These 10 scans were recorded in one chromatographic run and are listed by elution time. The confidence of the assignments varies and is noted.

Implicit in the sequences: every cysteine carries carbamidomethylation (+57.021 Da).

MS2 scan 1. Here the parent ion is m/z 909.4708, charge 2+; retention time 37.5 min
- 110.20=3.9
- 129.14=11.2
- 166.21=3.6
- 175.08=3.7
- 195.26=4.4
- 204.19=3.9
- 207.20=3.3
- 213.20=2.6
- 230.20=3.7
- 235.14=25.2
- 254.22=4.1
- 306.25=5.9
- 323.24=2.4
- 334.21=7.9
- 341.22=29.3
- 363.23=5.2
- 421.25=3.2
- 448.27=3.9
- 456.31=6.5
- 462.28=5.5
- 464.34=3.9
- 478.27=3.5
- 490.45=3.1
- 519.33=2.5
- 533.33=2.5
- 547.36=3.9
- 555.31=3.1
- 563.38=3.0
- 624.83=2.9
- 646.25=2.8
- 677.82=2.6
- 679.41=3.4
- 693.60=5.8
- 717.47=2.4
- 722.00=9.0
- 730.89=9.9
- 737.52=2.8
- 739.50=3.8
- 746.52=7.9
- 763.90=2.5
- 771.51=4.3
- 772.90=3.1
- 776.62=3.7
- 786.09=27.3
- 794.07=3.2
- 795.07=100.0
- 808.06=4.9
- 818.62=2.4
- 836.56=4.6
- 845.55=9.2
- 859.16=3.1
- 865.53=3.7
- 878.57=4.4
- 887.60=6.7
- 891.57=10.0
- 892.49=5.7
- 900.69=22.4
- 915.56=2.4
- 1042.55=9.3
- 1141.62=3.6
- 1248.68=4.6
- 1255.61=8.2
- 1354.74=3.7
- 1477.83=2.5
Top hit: TKPHVNVGTIGHVDHGK, carrying a sodium ion in place of a proton (+21.982 Da) at an undetermined site
How sure: very likely, 90%
Ion assignments: y2 204.19, y3 341.22, y4 478.27, y7 771.51, y10 1042.55, y11 1141.62, y12 1255.61, y13 1354.74, y13++ 677.82, y14++ 746.52, y15++ 795.07, y16++ 859.16, b2 230.20, b4 464.34, b5 563.38, b7 776.62, b14 1477.83, y1-H2O 129.14, y3-H2O 323.24, y15-H2O++ 786.09, b2-NH3 213.20, p-H2O++ 900.69, imm H 110.20

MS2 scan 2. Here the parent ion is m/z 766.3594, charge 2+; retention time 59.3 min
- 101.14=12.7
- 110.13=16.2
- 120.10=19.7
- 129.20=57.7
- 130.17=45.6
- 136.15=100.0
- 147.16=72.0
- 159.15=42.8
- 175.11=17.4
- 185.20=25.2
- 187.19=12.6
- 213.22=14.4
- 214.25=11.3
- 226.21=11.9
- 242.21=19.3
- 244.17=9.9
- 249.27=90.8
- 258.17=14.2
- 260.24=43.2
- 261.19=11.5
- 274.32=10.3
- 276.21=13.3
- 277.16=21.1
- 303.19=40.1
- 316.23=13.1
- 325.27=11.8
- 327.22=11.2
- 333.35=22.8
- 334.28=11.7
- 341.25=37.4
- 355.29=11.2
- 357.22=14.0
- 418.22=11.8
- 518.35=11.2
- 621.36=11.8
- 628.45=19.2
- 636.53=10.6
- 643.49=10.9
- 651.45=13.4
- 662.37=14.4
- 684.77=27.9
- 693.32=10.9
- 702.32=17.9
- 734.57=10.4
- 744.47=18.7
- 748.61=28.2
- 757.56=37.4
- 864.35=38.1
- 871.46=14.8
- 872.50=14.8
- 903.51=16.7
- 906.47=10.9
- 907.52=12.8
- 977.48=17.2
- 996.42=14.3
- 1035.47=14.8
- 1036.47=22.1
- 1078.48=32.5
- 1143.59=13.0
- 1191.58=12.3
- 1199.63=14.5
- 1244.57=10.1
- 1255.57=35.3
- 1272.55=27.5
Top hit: YLGGEELTEEEIK with a sodium ion in place of a proton (+21.982 Da) (unlocalised)
How sure: very likely, 90%
Ion assignments: y1 147.16, y2 260.24, y4 518.35, y11 1255.57, y11++ 628.45, y12++ 684.77, b2 277.16, b10 1143.59, b11 1272.55, y1-H2O 129.20, y2-H2O 242.21, b3-H2O 316.23, b9-H2O 996.42, a2 249.27, a11 1244.57, p-H2O++ 757.56

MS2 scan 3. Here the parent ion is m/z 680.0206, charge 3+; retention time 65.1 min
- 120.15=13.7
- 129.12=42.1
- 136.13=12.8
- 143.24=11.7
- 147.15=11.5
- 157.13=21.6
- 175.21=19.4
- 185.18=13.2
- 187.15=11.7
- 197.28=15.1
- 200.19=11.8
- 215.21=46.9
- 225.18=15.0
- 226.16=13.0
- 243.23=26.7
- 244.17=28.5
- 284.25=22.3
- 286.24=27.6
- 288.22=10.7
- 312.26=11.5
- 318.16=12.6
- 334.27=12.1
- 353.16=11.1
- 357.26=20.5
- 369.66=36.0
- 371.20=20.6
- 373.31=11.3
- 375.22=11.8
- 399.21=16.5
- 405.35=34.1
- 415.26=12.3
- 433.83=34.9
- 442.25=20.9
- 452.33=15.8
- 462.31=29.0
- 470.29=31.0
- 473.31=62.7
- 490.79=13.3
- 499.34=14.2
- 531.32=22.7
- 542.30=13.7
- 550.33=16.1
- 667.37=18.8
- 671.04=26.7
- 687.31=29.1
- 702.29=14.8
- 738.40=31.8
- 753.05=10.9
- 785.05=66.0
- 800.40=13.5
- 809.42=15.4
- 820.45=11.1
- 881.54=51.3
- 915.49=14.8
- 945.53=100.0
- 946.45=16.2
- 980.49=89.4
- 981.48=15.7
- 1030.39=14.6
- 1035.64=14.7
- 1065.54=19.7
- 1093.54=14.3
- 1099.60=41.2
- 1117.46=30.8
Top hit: RAEAAPAAAGGGIPGM(+15.99)LPW(+3.99)PK
How sure: very likely, 85%
Not ruled out: none of these (long shot, 15%)
Chemical formula: C90H144N26O26S
Mass error: -3.2 ppm
Ion assignments: y1 147.15, y2 244.17, y4 531.32, y8 945.53, y8++ 473.31, b3 357.26, b5 499.34, b7 667.37, b7++ 334.27, b8 738.40, b8++ 369.66, b9 809.42, b9++ 405.35, b10++ 433.83, b11++ 462.31, b12 980.49, b12++ 490.79, b13 1093.54, a2 200.19, a1 or y1-H2O 129.12, b12 M+1 981.48

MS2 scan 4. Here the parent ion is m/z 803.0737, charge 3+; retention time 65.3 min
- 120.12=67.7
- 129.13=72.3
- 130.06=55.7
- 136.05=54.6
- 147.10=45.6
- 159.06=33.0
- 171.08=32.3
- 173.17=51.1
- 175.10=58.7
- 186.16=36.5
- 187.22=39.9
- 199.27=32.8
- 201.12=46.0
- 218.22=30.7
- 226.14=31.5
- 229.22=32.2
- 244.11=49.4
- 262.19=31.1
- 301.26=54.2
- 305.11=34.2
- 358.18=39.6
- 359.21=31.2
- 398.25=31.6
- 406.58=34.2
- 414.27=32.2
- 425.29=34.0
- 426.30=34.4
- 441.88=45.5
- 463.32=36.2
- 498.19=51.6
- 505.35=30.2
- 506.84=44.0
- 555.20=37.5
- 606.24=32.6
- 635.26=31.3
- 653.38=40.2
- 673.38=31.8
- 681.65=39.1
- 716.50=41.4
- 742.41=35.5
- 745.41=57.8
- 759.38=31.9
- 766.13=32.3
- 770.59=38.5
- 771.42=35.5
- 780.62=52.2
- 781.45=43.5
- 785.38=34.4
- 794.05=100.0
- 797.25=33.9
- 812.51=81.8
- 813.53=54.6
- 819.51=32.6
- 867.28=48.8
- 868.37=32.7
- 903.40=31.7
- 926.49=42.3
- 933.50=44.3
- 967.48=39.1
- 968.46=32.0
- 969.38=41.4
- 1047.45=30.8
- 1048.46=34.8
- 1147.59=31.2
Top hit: RLGAAGGSAALSQAQSLSM(+15.99)QAESAK picked at isotope +1
How sure: near certain, 99%
Chemical formula: C97H168N32O37S
Ion assignments: y1 147.10, y2 218.22, y3 305.11, y5 505.35, y7 780.62, y8 867.28, y20++ 969.38, b4 398.25, b10 812.51, b11++ 463.32, b12++ 506.84, b14++ 606.24, b17++ 770.59, a1 or y1-H2O 129.13, b10 M+1 813.53, y8 M+1 868.37

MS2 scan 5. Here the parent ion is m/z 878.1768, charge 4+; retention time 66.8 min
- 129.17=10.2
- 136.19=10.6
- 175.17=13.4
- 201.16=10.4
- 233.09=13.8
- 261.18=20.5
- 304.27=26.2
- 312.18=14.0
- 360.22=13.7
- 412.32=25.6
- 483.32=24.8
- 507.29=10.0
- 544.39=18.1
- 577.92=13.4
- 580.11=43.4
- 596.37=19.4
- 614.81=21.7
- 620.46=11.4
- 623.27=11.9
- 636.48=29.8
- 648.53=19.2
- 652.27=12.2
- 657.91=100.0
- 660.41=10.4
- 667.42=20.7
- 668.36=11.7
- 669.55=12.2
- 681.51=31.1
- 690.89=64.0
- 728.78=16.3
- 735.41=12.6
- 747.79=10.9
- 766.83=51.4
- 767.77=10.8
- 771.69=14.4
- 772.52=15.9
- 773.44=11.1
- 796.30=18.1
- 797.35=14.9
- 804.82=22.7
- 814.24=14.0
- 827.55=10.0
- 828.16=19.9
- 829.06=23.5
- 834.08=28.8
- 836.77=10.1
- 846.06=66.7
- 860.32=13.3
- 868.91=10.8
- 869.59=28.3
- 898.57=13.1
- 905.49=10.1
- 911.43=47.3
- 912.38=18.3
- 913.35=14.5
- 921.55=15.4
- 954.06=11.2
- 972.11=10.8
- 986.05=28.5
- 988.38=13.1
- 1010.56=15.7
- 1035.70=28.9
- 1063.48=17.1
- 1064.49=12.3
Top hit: RPGM(+15.99)YTDTTRPNHLGQEVIDNSVDEALAGHAK picked at isotope +1
How sure: very likely, 95%
Chemical formula: C147H234N46O52S
Ion assignments: y4 412.32, y5 483.32, y6 596.37, y7 667.42, y9 911.43, y10 1010.56, y17++ 898.57, b14++ 829.06, b16++ 921.55, b17++ 986.05, b17+++ 657.91, b18++ 1035.70, b18+++ 690.89, b20+++ 766.83, y2-NH3 201.16, a1 or y1-H2O 129.17, imm Y 136.19, y7 M+1 668.36, y9 M+1 912.38

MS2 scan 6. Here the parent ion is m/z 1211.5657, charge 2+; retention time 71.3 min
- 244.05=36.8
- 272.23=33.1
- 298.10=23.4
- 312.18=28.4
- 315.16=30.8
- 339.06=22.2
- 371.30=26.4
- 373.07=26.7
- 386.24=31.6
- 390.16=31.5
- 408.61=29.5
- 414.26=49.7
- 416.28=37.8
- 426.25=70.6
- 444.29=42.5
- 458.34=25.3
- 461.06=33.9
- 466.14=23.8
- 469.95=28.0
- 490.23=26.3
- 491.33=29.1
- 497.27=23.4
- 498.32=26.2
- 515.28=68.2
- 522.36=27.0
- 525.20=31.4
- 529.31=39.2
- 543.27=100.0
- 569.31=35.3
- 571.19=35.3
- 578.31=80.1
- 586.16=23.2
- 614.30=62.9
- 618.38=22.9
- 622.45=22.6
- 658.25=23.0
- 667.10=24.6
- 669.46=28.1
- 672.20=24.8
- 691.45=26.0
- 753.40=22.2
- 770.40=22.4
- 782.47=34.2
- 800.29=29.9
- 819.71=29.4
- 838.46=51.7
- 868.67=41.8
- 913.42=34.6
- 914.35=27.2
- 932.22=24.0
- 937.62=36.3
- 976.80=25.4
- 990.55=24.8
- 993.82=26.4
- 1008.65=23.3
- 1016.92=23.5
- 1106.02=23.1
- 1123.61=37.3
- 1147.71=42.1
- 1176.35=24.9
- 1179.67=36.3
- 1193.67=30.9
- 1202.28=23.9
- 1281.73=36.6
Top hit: AEAGDVAN(+0.98)AILDGTDAVM(+15.99)LSGESAK
How sure: toss-up, 50%
Not ruled out: AEAGDVAN(+0.98)AIIDGTDAVM(+15.99)LSGESAK (toss-up, 50%)
Ion assignments (best match): y5 491.33, y6 578.31, y7 691.45, y8 838.46, y9 937.62, y11 1123.61, y13 1281.73, y24++ 1176.35, b3 272.23, b5 444.29, b6 543.27, b7 614.30, b9 800.29, b10 913.42, b4-NH3 312.18, b5-H2O 426.25, b6-H2O 525.20, b9-H2O 782.47, a3 244.05, a6 515.28, a5 or y4-H2O 416.28, y10 or b11-H2O 1008.65

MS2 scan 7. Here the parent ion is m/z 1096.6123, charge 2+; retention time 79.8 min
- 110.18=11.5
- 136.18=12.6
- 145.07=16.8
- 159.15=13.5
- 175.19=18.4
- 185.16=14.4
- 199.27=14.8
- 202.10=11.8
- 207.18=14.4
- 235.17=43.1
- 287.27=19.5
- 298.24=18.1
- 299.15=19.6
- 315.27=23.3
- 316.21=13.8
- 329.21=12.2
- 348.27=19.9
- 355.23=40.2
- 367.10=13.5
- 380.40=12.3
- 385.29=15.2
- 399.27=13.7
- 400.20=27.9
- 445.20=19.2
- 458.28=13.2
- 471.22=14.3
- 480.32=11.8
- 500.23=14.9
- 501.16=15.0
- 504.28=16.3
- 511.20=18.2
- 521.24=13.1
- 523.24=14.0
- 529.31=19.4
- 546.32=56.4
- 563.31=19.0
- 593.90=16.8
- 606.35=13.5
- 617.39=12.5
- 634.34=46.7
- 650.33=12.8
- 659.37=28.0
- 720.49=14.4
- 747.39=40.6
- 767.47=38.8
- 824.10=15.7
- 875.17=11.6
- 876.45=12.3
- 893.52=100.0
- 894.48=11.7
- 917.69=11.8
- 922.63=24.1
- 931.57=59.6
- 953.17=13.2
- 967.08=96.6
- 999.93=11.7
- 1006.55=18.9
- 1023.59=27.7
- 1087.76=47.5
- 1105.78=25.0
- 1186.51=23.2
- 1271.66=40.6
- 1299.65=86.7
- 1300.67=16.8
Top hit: (+26.02)-RGDYLGATVQVIPHITNAIK
How sure: likely, 75%
Not ruled out: none of these (long shot, 25%)
Ion assignments: y4 445.20, y5 546.32, y6 659.37, y8 893.52, y9 1006.55, y10 1105.78, y11++ 617.39, b3 355.23, b11 1186.51, b12 1299.65, b14++ 767.47, b15++ 824.10, b18++ 967.08, y5-NH3 529.31, y8-NH3 876.45, b4-H2O 500.23, b4-NH3 501.16, b17++ or a9 931.57, p-H2O++ 1087.76, imm H 110.18, imm Y 136.18, y8 M+1 894.48, b12 M+1 1300.67

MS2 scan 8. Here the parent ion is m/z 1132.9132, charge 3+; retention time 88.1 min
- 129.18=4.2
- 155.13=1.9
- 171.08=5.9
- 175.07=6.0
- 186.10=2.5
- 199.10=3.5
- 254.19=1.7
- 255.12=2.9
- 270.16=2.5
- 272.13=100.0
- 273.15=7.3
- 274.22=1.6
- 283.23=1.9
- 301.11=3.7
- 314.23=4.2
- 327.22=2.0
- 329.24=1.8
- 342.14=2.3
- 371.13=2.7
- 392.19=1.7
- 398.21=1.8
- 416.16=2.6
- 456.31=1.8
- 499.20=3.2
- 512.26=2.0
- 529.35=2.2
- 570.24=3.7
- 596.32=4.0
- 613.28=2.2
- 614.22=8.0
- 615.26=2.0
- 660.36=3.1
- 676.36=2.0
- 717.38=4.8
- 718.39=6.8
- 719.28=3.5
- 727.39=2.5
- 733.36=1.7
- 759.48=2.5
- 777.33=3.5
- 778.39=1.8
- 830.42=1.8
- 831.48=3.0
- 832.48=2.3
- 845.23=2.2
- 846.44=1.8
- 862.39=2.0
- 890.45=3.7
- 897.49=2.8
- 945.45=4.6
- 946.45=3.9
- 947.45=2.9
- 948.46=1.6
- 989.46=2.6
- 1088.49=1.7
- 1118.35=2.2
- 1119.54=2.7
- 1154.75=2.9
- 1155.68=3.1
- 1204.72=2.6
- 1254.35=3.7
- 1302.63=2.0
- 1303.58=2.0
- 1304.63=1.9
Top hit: (+26.02)-TADGKDYLVVATTRPETLLGDTGVAVNPEDPR
How sure: toss-up, 45%
Not ruled out: (+26.02)-TADGKDYLVVATTRPETILGDTGVAVNPEDPR (toss-up, 45%); none of these (long shot, 10%)
Ion assignments (best match): y1 175.07, y2 272.13, y5 613.28, y6 727.39, y8 897.49, y21++ 1119.54, y23++ 1204.72, y24++ 1254.35, b2 199.10, b3 314.23, b4 371.13, b6 614.22, b7 777.33, b8 890.45, b9 989.46, y2-NH3 255.12, a2 171.08, a8 862.39, b6 M+1 615.26, b7 M+1 778.39

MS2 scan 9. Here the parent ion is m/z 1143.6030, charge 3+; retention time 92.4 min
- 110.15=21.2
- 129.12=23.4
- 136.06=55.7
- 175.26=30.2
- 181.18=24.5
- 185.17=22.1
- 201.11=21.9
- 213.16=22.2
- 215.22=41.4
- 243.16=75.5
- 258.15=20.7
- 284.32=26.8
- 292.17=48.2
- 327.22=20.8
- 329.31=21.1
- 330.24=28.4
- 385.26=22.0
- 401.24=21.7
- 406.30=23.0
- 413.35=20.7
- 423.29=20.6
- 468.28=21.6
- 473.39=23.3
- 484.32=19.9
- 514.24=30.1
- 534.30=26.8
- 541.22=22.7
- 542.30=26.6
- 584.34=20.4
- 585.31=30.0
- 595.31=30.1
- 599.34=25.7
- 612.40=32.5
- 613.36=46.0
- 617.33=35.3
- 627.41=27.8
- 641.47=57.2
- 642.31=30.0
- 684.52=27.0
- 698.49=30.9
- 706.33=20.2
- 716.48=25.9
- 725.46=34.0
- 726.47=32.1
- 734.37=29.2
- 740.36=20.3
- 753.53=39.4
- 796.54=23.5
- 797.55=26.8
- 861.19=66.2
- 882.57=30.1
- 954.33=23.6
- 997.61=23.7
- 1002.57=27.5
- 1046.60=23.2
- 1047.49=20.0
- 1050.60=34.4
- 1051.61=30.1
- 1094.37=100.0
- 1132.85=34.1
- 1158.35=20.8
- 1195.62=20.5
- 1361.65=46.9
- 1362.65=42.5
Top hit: ELYQTVYSEKPGAVAAPTAGLHFDEPLLAALR picked at isotope +1
How sure: very likely, 90%
Chemical formula: C157H243N39O47
Ion assignments: y1 175.26, y7 753.53, y8 882.57, y9 997.61, y11++ 641.47, y16++ 861.19, y22++ 1094.37, y23++ 1158.35, b2 243.16, b3 406.30, b4 534.30, b6 734.37, b12++ 698.49, y4-NH3 413.35, b5-H2O 617.33, b6-H2O 716.48, a2 215.22, a6 706.33, imm H 110.15, imm Y 136.06

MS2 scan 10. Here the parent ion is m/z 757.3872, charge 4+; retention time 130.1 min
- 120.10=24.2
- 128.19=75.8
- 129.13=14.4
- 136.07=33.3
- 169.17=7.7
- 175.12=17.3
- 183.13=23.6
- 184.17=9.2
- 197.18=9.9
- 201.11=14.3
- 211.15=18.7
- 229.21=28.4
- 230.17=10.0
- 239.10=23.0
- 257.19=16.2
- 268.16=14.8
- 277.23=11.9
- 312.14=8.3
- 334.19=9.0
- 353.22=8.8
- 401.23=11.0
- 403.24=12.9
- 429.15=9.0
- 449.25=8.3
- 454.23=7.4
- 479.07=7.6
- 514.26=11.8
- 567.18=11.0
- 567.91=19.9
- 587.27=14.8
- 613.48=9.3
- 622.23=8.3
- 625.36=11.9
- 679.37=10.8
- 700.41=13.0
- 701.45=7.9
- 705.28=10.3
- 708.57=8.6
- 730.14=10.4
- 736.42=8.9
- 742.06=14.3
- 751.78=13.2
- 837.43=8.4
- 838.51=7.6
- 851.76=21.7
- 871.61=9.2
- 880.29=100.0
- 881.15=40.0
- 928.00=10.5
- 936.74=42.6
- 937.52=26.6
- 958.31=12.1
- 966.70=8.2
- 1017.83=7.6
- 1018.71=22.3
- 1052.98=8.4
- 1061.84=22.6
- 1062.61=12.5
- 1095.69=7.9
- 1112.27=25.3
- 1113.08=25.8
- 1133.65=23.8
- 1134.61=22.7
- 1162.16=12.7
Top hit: (+43.01)-LTNGFEVTSYIGGEGHNLQEHSVILIR
How sure: toss-up, 40%
Not ruled out: none of these (toss-up, 60%)
Ion assignments: y1 175.12, y3 401.23, y3++ 201.11, y4 514.26, y5 613.48, y6 700.41, y7 837.43, y8 966.70, y12++ 730.14, y15++ 851.76, y16++ 880.29, y16+++ 587.27, y17++ 936.74, y18++ 1017.83, y18+++ 679.37, y19++ 1061.84, y20++ 1112.27, y20+++ 742.06, b4 429.15, b6 705.28, b20++ 1095.69, imm F 120.10, imm Y 136.07

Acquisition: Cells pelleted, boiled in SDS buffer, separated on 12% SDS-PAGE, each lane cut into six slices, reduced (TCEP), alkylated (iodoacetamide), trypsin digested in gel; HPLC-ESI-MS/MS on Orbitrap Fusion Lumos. Sample conditions: organism: Salmonella enterica serovar Typhimurium; material: cells; medium: M9CA medium with glucose. The proteins underwent trypsin digestion. Source instrument: Orbitrap Fusion Lumos. Expect fragment mass errors of up to 0.5 m/z.